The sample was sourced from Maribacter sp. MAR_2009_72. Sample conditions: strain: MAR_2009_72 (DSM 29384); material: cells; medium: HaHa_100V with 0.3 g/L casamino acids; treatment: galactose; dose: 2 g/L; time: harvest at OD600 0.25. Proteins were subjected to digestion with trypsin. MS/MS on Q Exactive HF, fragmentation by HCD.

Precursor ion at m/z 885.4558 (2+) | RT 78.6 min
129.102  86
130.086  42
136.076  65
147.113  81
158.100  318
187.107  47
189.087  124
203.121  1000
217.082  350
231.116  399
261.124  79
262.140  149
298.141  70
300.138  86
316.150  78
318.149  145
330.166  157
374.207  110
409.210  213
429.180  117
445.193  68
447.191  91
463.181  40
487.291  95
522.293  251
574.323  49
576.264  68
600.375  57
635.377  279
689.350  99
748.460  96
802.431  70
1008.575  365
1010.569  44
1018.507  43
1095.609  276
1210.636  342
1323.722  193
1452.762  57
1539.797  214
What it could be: {"MVSELDSPYILLFDK": "99%"}
Modifications: none
Chemical formula: C82H128N16O25S
Calculated mass: 1768.8957 Da
Source protein: Chaperonin GroEL (groEL, A0ABY0TZC6)
Location: 211-225
Order not shown by the fragments: M1-V2, P8-Y9
Fragment annotation: {"147.113": "y1", "262.140": "y2", "409.210": "y3", "522.293": "y4", "635.377": "y5", "748.460": "y6", "1008.575": "y8", "1095.609": "y9", "1210.636": "y10", "1323.722": "y11", "1452.762": "y12", "1539.797": "y13", "231.116": "b2", "318.149": "b3", "447.191": "b4", "129.102": "y1-H2O", "130.086": "y1-NH3", "300.138": "b3-H2O", "429.180": "b4-H2O", "203.121": "a2", "187.107": "internal VS", "189.087": "internal SE-CO", "217.082": "internal SE", "261.124": "internal PY", "298.141": "internal VSE-H2O", "316.150": "internal VSE", "330.166": "internal SEL", "374.207": "internal PYI", "445.193": "internal SELD", "463.181": "internal DSPY", "487.291": "internal PYIL", "600.375": "internal PYILL", "136.076": "immonium Y"}